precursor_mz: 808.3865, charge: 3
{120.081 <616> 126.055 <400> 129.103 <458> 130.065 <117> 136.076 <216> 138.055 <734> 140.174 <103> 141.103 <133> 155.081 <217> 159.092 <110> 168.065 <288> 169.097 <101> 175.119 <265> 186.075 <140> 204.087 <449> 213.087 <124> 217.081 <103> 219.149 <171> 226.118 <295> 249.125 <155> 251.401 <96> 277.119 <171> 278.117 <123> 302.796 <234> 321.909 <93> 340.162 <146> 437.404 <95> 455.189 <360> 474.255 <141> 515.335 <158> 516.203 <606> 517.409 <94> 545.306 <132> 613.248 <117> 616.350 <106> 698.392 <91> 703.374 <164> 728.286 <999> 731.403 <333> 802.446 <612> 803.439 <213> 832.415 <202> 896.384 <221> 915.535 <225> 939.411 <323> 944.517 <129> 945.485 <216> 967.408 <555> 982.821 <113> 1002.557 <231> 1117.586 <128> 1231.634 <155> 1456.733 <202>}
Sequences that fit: {"DREDPDPAAPGANDSLASENLLR": 0.99}
PTMs: none | Calculated monoisotopic mass: 2422.1361 Da | Error: +0.7 ppm | Backbone bonds with an ion: 13 of 22 | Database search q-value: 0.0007 | Precursor neutral mass: 2422.138 Da | Residues whose order the peaks leave open: D1-D4, P7-A8, P10-A12, S18-E19, N20-L22
Fragment ions:
ion	m/z
y1	175.119
int. APG	226.118
int. PGAN	340.162
int. PGAND	455.189
y4	515.335
b4	516.203
b5	613.248
b6	728.286
y6	731.403
y7	802.446
b8	896.384
y8	915.535
a9	939.411
y19-H2O++	945.485
b9	967.408
y9	1002.557
y10	1117.586
y11	1231.634
y14	1456.733

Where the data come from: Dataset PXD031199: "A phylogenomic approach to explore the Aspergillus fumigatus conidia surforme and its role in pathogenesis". Proteolysis: trypsin. Mass spectrometer used: Q Exactive HF.